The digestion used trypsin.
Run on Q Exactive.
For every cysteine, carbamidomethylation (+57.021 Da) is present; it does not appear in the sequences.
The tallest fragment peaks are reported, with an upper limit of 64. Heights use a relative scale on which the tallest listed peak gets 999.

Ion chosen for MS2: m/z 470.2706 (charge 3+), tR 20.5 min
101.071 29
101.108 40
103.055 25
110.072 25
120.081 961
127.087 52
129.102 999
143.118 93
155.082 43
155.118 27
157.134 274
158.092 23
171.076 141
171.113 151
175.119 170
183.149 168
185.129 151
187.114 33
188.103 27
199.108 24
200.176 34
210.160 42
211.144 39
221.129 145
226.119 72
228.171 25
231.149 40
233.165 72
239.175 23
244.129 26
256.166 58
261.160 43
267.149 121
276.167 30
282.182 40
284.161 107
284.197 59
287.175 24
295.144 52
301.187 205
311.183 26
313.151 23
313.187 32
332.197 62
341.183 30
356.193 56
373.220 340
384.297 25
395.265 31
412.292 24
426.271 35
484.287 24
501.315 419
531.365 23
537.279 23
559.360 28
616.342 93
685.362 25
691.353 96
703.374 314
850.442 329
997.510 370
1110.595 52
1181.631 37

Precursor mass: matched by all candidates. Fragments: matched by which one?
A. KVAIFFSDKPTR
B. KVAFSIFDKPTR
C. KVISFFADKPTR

It is A, KVAIFFSDKPTR. b and y ions matched in the spectrum: 14 for A, 9 for B and 8 for C.

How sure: 99%
Fragment ions:
| m/z | ion |
|---|---|
| 120.081 | immonium F |
| 501.315 | y4 |
| 997.510 | y8 |
| 373.220 | y3 |
| 850.442 | y7 |
| 703.374 | y6 |
| 157.134 | internal AI-CO |
| 175.119 | y1 |
| 171.113 | internal VA |
| 185.129 | internal AI |
| 267.149 | internal FF-CO |
| 143.118 | internal VA-CO |
| 616.342 | y5 |
| 233.165 | internal IF-CO |
| 332.197 | internal AIF |
| 284.197 | internal VAI |
| 356.193 | y3-NH3 |
| 1110.595 | y9 |
| 295.144 | internal FF |
| 261.160 | internal IF |
| 210.160 | b2-H2O |
| 101.108 | a1 |
| 282.182 | b3-NH3 |
| 211.144 | b2-NH3 |
| 1181.631 | y10 |
| 200.176 | a2 |
| 187.114 | y3++ |
| 395.265 | b4-NH3 |
| 341.183 | internal DKP |
| 276.167 | y2 |
| 559.360 | b5 |
| 244.129 | internal DK |
| 384.297 | a4 |
| 685.362 | y6-H2O |
| 228.171 | b2 |
| 199.108 | internal PT |
| 412.292 | b4 |
| 484.287 | y4-NH3 |
| 531.365 | a5 |
| 158.092 | y1-NH3 |